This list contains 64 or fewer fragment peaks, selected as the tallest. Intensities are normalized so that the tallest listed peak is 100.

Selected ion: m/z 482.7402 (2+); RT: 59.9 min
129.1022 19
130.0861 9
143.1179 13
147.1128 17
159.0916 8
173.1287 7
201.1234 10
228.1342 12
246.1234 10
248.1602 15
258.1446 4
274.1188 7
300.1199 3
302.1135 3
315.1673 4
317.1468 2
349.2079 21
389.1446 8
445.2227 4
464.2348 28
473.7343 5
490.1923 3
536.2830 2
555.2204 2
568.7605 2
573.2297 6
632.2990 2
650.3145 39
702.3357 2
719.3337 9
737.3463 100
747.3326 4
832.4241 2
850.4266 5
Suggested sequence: GGLSWDTTK (99%)
Molecular formula: C42H65N11O15 | Share of listed intensity explained: 91% | Backbone bonds with an ion: 7 of 8 | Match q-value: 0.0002 | Neutral mass: 963.466 Da | Termini: one end was not made by the enzyme | Residues whose order the peaks leave open: none
Ion assignments: y1 = 147.1128; y2 = 248.1602; y3 = 349.2079; y4 = 464.2348; y5 = 650.3145; y6 = 737.3463; y7 = 850.4266; b3 = 228.1342; b4 = 315.1673; y1-H2O = 129.1022; y1-NH3 = 130.0861; y5-H2O = 632.2990; y5-NH3(2+) = 317.1468; y6-H2O = 719.3337; y7-H2O = 832.4241; y8-H2O(2+) = 445.2227; parent-H2O(2+) = 473.7343; internal LS-CO = 173.1287; internal LS = 201.1234; internal SW-CO = 246.1234; internal GLS = 258.1446; internal SW = 274.1188; internal WD = 302.1135; internal SWD = 389.1446; internal SWDT = 490.1923; W immonium = 159.0916

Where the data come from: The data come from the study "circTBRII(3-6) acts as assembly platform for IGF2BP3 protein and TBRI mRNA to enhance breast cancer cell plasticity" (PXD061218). The biological material was derived from Homo sapiens. Conditions of this sample: strain: MDA-MB-231; material: cell lysate; extract: RNA pull-down with biotinylated antisense probe, on-bead tryptic digest. Protein digestion was performed with trypsin. Fragment spectra were generated by HCD and measured on Orbitrap Exploris 480.